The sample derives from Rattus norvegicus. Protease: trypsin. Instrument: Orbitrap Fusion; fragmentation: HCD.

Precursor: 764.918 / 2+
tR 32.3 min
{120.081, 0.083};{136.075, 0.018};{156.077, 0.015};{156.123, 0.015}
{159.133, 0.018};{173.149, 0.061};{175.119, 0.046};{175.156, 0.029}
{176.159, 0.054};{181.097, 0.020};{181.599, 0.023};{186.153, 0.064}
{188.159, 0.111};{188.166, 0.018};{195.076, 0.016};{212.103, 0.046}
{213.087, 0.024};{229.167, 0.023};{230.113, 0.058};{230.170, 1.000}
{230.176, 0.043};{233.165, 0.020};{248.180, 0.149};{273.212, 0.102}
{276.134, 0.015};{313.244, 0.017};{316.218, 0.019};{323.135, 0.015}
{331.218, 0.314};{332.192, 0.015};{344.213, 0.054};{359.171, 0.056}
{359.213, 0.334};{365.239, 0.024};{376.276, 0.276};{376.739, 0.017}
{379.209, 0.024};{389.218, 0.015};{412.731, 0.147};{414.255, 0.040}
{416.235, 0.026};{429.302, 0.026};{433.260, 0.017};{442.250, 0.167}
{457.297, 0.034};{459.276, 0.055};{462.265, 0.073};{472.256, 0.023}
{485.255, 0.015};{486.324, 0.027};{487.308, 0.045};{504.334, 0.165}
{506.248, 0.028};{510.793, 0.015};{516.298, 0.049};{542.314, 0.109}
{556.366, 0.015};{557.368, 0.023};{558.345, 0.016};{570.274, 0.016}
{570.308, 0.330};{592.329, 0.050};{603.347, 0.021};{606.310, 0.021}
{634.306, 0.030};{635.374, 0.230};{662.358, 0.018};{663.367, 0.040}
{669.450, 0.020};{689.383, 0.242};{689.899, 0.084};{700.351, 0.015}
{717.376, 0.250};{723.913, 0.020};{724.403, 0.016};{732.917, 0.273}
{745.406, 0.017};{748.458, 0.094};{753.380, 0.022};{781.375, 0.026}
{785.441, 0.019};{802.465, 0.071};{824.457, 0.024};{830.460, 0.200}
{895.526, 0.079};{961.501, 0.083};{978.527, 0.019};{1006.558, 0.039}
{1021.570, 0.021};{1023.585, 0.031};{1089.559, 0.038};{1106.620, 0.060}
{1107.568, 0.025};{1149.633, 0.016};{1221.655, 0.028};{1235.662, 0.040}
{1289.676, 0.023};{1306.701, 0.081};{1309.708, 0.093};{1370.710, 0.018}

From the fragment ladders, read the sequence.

The precursor's neutral mass is 1527.821 Da, given m/z 764.918 and charge 2+.

y ladder, read from the C-terminal end, beginning with water plus a proton (19.018):
y1 376.276: +357.258 = K(+229.16)
y2 504.334: +128.058 = Q
y3 635.374: +131.040 = M
y4 748.458: +113.084 = L/I
y5 895.526: +147.068 = F
y6 1023.585: +128.059 = Q
The gap from the last y ion to the whole peptide (MH+) is 505.24, which corresponds to perhaps E + M(+15.99), after taking off the terminal +229.16 (order unknown)

From a start of one proton (1.007), the b ions read from the N-terminal end:
b1 359.213: +358.206 = E with the terminal +229.16
b2 506.248: +147.035 = M(+15.99)
b3 634.306: +128.058 = Q
b4 781.375: +147.069 = F

Result: (+229.16)-EM(+15.99)QFLMQK(+229.16), 1527.820 Da (calculated). The masses do not tell L from I, so that choice is not read from the ladders.

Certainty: 99%
Peak assignments:
| m/z | ion |
|---|---|
| 230.170 | whole tag |
| 359.213 | b1 |
| 570.308 | b3-64 |
| 331.218 | a1 |
| 376.276 | y1 |
| 732.917 | parent-64^2 |
| 717.376 | b4-64 |
| 635.374 | y3 |
| 830.460 | b5-64 |
| 442.250 | b2-64 |
| 504.334 | y2 |
| 748.458 | y4 |
| 961.501 | b6-64 |
| 120.081 | Imm-F |
| 895.526 | y5 |
| 1106.620 | y7-64 |
| 487.308 | y2-17 |
| 1006.558 | y6-17 |
| 1089.559 | b7-64 |
| 1023.585 | y6 |
| 634.306 | b3 |
| 506.248 | b2 |
| 486.324 | y2-18 |
| 781.375 | b4 |
| 753.380 | a4 |
| 606.310 | a3 |
| 389.218 | QFL internal |